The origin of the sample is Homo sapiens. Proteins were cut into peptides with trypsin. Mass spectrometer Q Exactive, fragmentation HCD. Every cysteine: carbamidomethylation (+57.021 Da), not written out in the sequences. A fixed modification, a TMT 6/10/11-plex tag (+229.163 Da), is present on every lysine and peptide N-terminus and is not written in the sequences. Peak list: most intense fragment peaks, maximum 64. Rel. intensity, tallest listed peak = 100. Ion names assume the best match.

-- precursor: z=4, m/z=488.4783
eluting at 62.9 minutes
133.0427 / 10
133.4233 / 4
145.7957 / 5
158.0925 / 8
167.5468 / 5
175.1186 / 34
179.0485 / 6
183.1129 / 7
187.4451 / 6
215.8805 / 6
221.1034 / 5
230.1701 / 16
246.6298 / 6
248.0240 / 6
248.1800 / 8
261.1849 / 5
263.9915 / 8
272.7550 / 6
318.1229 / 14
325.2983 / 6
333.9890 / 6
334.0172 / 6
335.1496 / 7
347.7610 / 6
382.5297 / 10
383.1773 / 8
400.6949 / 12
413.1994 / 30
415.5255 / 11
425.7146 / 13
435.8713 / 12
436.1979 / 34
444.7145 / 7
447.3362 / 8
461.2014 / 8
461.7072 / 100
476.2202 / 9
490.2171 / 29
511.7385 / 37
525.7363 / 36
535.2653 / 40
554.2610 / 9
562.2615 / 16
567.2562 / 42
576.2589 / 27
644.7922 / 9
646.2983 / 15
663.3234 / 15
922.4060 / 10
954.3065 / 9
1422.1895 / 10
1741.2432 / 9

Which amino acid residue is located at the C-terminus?
R (arginine).

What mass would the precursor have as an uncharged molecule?
1949.884 Da, obtained as 4 × (m/z − 1.00728).

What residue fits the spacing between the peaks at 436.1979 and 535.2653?
A gap of 99.0674 fits valine (V), residue mass 99.0684.

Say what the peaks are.
175.12 -> y1 +R | 335.15 -> y2 +C | 436.20 -> y3 +T | 535.27 -> y4 +V | 663.32 -> y5 +Q | 400.69 -> y6(2+) +H | 922.41 -> b5 | 461.71 -> b5(2+) | 490.22 -> b6(2+) +G | 525.74 -> b7(2+) +A | 576.26 -> b8(2+) +T | 644.79 -> b9(2+) +H | 158.09 -> y1-NH3 | 318.12 -> y2-NH3 | 646.30 -> y5-NH3 | 567.26 -> b8-H2O(2+) | 133.04 -> Imm-C(cam) | 230.17 -> whole tag

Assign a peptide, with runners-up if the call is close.
RCTCN[+0.9840]GATHQVTCR - firm

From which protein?
IgGFc-binding protein (FCGBP, Q9Y6R7), residues 823 to 836.

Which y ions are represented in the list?
y1, y2, y3, y4, y5 and y6.

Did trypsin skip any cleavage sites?
The number of missed sites is 1: after R1.